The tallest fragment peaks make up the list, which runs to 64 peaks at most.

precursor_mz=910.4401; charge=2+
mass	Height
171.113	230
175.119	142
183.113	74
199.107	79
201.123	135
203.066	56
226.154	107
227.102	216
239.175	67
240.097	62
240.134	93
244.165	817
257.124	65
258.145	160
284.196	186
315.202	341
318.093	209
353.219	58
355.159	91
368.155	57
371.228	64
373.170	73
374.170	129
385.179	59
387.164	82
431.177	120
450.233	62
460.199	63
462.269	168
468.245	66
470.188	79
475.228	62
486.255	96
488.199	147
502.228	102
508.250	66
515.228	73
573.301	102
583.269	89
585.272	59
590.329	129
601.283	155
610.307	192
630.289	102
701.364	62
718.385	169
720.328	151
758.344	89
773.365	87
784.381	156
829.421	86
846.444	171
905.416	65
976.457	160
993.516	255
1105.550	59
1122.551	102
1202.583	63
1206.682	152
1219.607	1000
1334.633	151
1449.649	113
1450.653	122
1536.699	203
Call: LGLSDDPEFQQQFAPK
Confidence in the match: high, 90%
Also possible: none found
Mods: none
Formula: C82H122N20O27
Calculated monoisotopic mass: 1818.8788 Da
Explained intensity: 78%
Protein's organism: Ruegeria pomeroyi
Fragment matches: y(10) at 1219.607, y(2) at 244.165, y(3) at 315.202, y(8) at 993.516, b(2) at 171.113, int. PE at 227.102, int. SDD at 318.093, y(13) at 1536.699, y(10)++ at 610.307, b(3) at 284.196, y(7) at 846.444, y(6) at 718.385, y(4) at 462.269, int. GLS at 258.145, b(6) at 601.283, y(11) at 1334.633, int. LS at 201.123, y(5) at 590.329, int. PEF at 374.170, y(12) M+1 at 1450.653, int. LSDD at 431.177, y(12) at 1449.649, y(2)-H2O at 226.154, y(9) at 1122.551, int. PEFQQ at 630.289, int. PEFQ at 502.228, y(5)-NH3 at 573.301, b(5) at 486.255, int. GLS-H2O at 240.134, int. PEFQQQ at 758.344, b(6)-H2O at 583.269, y(7)-NH3 at 829.421, int. PE-CO at 199.107, int. LS-H2O at 183.113, int. GLSD at 373.170, b(5)-H2O at 468.245, int. QQ at 257.124, b(4) at 371.228, y(10)-NH3 at 1202.583, int. QQFA at 475.228, y(6)-NH3 at 701.364, b(4)-H2O at 353.219, int. SD at 203.066

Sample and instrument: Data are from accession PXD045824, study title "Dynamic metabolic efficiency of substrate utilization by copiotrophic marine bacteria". The study covers Alteromonas macleodii and Ruegeria pomeroyi DSS-3. Recorded for this sample: strain: DSS-3; material: cells; medium: acetate. Cleavage enzyme: trypsin. Spectra from Orbitrap Fusion.